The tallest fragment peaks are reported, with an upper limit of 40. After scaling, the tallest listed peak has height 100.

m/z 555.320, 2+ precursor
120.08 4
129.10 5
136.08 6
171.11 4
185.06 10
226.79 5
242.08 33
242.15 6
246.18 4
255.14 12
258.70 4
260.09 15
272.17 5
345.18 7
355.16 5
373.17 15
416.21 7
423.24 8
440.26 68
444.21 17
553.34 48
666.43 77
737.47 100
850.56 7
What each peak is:
272.17  y2
440.26  y4
553.34  y5
666.43  y6
737.47  y7
850.56  y8
260.09  b3
373.17  b4
444.21  b5
255.14  y2-NH3
423.24  y4-NH3
185.06  b2-H2O
242.08  b3-H2O
355.16  b4-H2O
345.18  a4
171.11  int. GL
242.15  int. GLA
First choice: DSGLAIIPAPR
Probability: 99%
Formula: C49H84N14O15; Calculated mass: 1108.6241 Da; Bond coverage: 6 of 10

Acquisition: Enzymatic digestion was performed using trypsin. Instrument | Orbitrap Exploris 240.